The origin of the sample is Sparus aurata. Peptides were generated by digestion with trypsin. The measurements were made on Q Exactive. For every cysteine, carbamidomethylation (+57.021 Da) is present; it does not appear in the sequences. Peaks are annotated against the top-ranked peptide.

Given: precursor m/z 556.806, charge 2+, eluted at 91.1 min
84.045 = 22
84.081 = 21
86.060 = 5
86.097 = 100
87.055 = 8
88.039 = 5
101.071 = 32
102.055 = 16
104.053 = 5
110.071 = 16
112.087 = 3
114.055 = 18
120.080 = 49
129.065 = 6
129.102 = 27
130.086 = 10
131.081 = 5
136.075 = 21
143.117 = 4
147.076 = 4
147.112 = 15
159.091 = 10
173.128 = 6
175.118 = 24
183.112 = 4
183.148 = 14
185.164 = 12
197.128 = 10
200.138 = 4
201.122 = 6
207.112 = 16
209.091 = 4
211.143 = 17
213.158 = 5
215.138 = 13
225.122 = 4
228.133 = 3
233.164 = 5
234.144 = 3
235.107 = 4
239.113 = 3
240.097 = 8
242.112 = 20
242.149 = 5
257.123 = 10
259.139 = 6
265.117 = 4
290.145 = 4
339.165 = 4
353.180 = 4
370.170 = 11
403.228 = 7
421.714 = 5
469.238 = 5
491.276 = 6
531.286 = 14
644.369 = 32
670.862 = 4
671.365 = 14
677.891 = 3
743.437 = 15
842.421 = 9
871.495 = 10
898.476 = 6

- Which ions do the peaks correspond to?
  y1 +R at 175.118 | y2 +D at 290.145 | y3 +L at 403.228 | y4 +Q at 531.286 | y5 +I at 644.369 | y6 +V at 743.437 | y7 +Q at 871.495 | b1 +[Acetyl]-A at 114.055 | b2 +Q at 242.112 | b3 +Q at 370.170 | b4 +V at 469.238 | y8-18^2 at 491.276 | a1 at 86.060 | Imm-Q-17 at 84.045 | Imm-L/I at 86.097 | Imm-D at 88.039 | Imm-Q at 101.071 | Imm-R-17 at 112.087

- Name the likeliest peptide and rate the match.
  [Acetyl]-AQQVIQLDR - very strong

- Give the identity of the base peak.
  The identity of the m/z 86.097 peak is Imm-L/I: the immonium ion of leucine or isoleucine.

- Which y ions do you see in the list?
  y1, y2, y3, y4, y5, y6 and y7.

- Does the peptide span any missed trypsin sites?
  None were missed.

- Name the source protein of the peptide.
  Tripartite motif-containing protein 16-like (LOC115593625, A0A671Y2N3), residues 2 to 10 (shared; other genes: 2).